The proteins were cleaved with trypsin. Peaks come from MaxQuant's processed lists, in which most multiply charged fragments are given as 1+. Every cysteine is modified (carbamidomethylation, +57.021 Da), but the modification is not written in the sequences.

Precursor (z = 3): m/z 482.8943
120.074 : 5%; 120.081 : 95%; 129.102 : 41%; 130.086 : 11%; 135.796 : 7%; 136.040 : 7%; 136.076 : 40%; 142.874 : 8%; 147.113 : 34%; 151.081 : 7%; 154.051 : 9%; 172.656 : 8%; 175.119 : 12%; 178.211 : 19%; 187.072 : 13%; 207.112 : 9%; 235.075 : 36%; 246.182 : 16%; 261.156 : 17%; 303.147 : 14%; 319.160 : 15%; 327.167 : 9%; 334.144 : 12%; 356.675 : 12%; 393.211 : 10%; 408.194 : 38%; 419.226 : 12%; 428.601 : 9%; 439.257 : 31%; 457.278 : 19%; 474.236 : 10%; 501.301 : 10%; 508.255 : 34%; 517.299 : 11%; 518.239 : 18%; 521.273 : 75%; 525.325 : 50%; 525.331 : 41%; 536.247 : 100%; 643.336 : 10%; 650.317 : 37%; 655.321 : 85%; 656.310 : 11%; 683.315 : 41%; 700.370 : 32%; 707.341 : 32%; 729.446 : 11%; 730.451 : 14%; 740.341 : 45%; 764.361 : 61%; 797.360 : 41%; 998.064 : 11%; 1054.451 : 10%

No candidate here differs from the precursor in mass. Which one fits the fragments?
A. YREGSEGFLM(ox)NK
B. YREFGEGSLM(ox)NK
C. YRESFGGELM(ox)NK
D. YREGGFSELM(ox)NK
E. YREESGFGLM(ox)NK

Answer C: YRESFGGELM(ox)NK. Count the b and y ions that match: 4 for A, 4 for B, 11 for C, 6 for D and 4 for E.

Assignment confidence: high, 99%
Peaks accounted for:
120.081  imm F
129.102  y1-H2O
130.086  y1-NH3
136.076  imm Y
147.113  y1
187.072  int. GE
261.156  y2
303.147  b2-NH3
408.194  y3
457.278  y4-CH4SO
508.255  a4
518.239  b4-H2O
521.273  y4
536.247  b4
650.317  y5
655.321  a5
683.315  b5
707.341  y6
740.341  b6
764.361  y7
797.360  b7